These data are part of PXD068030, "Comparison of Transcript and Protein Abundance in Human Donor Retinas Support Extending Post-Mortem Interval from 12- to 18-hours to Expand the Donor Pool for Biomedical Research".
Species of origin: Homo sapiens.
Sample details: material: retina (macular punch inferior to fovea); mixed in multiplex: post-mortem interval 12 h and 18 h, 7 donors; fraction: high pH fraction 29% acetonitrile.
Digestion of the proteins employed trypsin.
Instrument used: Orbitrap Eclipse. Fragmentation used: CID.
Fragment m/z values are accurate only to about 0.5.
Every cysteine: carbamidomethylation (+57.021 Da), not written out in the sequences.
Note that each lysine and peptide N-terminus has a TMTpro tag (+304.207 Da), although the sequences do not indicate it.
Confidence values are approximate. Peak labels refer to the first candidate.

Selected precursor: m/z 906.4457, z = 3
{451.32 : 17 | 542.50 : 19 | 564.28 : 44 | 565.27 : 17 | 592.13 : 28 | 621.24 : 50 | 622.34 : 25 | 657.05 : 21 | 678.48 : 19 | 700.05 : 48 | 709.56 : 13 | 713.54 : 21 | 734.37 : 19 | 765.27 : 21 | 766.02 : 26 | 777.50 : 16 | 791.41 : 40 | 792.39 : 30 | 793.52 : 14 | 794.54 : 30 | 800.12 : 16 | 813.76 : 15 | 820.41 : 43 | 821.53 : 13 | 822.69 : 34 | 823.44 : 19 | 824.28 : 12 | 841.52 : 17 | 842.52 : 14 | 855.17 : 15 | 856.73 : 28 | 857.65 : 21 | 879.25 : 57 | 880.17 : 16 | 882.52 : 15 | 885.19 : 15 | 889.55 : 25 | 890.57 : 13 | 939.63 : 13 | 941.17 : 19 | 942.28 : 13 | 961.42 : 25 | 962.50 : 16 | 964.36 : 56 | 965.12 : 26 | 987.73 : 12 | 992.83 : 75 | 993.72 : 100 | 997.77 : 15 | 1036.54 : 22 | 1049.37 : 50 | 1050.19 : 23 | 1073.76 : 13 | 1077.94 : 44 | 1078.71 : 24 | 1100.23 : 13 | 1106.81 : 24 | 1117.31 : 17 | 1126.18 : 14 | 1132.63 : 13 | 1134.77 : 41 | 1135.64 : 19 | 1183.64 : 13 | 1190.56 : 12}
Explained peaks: 564.28 [y5]; 621.24 [y6 +G]; 734.37 [y7 +L]; 791.41 [y8 +G]; 961.42 [y10 +GL]; 822.69 [b13^2]; 879.25 [b14^2 +L]; 964.36 [b16^2 +GL]; 992.83 [b17^2 +G]; 1049.37 [b18^2 +L]; 1077.94 [b19^2 +G]; 1134.77 [b21^2 +GG]; 565.27 [y5 M+1]; 622.34 [y6 M+1]; 962.50 [y10 M+1]
Proposed sequence: MYSDGQSETILGGLGLGLGGGDCR (90%)
Calculated mass: 2716.3121 Da
Mass error: +1.2 ppm
Intensity explained: 37%
Bonds covered: 7 of 23
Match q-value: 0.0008
Protein match: Aflatoxin B1 aldehyde reductase member 2 (AKR7A2, O43488)
Species: Homo sapiens
Order not shown by the fragments: M1-G13, G15-L16, D22-R24